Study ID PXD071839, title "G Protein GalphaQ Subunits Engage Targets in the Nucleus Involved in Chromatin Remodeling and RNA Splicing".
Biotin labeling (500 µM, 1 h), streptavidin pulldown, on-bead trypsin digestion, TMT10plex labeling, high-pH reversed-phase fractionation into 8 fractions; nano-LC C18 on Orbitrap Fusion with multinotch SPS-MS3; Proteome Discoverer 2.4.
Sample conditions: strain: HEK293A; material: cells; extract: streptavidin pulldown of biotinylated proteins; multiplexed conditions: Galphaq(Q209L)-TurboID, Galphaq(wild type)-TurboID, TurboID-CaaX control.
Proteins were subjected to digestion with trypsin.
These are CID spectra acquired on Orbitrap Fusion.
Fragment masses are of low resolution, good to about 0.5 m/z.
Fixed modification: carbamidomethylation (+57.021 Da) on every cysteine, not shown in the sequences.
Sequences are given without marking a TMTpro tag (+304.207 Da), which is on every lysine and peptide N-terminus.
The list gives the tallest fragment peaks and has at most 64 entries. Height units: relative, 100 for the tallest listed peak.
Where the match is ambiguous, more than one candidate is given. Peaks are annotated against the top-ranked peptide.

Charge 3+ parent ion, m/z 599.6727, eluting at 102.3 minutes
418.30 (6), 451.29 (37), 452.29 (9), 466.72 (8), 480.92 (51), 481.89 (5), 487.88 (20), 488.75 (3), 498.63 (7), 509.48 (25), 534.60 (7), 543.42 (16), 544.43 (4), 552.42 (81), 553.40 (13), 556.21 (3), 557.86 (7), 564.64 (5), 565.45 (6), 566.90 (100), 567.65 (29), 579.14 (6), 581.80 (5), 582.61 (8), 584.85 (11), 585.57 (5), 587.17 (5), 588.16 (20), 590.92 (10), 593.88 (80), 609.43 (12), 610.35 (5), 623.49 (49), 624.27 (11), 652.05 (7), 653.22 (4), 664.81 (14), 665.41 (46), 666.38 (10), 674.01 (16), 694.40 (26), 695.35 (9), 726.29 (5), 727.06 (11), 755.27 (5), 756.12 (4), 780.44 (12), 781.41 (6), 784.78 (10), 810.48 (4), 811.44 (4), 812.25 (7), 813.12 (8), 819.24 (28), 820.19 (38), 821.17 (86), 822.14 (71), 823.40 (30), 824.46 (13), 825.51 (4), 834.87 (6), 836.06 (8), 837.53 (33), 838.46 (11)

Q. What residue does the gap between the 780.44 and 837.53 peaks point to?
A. Gap of 57.09 observed, consistent with residue mass 57.02 for glycine (G).

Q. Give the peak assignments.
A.
566.90  b7++
552.42  y2 or y7++
593.88  prec-H2O+++
480.92  b5++
623.49  b8++
665.41  y3
451.29  y1
837.53  y5
823.40  b4
694.40  b3
509.48  b6++
487.88  y6++
674.01  b9++
664.81  b9-H2O++
824.46  b4 13C
780.44  y4
838.46  y5 13C
695.35  b3 13C
452.29  y1 13C
781.41  y4 13C
565.45  b2
418.30  b1

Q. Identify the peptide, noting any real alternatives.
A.
1. IFEEHGDLTK	99%